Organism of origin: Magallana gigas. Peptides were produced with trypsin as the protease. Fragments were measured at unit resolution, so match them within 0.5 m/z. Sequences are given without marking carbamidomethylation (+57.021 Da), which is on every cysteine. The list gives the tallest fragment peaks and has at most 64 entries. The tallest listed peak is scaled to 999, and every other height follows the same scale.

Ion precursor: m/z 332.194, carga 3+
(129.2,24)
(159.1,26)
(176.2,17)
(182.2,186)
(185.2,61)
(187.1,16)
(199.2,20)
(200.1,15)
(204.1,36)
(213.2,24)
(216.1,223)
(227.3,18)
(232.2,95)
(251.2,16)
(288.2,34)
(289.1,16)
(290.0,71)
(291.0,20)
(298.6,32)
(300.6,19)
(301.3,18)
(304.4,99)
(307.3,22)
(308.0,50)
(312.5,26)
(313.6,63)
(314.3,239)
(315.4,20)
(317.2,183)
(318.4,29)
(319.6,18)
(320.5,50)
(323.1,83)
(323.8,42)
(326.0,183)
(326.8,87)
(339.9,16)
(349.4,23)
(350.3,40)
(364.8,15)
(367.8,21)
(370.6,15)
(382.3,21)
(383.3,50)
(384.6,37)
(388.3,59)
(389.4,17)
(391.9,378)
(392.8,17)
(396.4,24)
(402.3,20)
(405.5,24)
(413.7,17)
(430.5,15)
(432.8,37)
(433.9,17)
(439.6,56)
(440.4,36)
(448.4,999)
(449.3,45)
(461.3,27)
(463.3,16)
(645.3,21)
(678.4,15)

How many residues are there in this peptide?
9 amino acid residues.

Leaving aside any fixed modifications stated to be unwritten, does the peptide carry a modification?
No, there is none to report.

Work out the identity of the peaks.
- 204.1: y2
- 317.2: y3
- 388.3: y4
- 645.3: y6
- 323.1: y6++
- 391.9: y7++
- 448.4: y8++
- 213.2: b2
- 350.3: b3
- 304.4: b5++
- 396.4: b7++
- 129.2: y1-H2O
- 314.3: y6-H2O++
- 389.4: y4 iso1

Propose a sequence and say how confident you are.
VLHQEALGK (secure, 99%)